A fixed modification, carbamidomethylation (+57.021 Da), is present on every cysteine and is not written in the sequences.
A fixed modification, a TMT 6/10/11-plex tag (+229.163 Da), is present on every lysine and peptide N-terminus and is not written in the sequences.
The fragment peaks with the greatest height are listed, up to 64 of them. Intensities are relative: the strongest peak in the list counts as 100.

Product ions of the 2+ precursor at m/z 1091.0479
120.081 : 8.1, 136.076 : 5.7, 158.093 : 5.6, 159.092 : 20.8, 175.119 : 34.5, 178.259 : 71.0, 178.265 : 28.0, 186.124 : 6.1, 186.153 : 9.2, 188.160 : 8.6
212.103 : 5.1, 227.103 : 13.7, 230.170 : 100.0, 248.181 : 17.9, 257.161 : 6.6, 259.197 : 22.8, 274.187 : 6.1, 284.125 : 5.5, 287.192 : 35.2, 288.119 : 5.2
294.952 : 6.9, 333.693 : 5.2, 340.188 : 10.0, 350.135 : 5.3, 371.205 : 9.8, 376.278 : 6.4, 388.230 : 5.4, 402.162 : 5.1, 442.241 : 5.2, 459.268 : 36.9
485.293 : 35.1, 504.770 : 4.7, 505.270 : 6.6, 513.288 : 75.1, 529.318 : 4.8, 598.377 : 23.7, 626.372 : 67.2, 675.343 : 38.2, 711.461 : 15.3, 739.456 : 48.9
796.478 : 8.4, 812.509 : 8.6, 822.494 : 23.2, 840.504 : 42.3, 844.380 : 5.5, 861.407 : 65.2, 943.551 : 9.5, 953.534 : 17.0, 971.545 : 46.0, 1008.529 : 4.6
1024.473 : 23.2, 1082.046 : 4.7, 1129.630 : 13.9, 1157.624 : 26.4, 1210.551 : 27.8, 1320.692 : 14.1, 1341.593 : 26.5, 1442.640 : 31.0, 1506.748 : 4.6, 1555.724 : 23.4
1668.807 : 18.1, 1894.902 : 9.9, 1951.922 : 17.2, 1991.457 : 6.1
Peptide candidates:
1) GPELLTMW[Oxidation]FGESEANVR | 0.99
Mods: oxidation on W8
Monoisotopic mass: 2180.0775 Da
Precursor error: +1.7 ppm
Share of listed intensity explained: 77%
Measured neutral mass: 2180.081 Da
Residues whose order the peaks leave open: P2-E3, W8-F9, G10-E11, S12-E13
Marked peaks:
ion	m/z
tag ion	230.170
b3	513.288
b4	626.372
y8	861.407
b5	739.456
b7	971.545
b6	840.504
y6	675.343
y4	459.268
b1	287.192
a3	485.293
y1	175.119
y12	1442.640
y10	1210.551
y11	1341.593
a4	598.377
y13	1555.724
b6-H2O	822.494
a1	259.197
W immonium	159.092
y14	1668.807
b7-H2O	953.534
a5	711.461
b9	1320.692
int(PE)	227.103
int(PEL)	340.188
y16	1894.902
y3-NH3	371.205
a7	943.551
a6	812.509
F immonium	120.081
y2-NH3	257.161
y2	274.187
y1-NH3	158.093
y8-NH3	844.380
y3	388.230
int(SEA)	288.119
y4-NH3	442.241
int(SEAN)	402.162
p-H2O 2+	1082.046
b11	1506.748

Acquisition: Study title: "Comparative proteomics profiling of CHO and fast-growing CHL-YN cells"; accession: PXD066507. This one is from Cricetulus griseus. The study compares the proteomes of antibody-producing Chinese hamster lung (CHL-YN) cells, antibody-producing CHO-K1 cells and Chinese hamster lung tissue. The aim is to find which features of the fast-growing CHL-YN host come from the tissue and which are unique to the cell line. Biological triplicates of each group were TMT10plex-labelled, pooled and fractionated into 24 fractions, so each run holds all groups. Recorded for this sample: tmt channels: CHO-K1-IgG cells, CHL-YN-IgG cells, lung tissue (triplicates); fraction: 24. enzyme=trypsin. Instrument used: Orbitrap Fusion Lumos. Fragmentation used: HCD.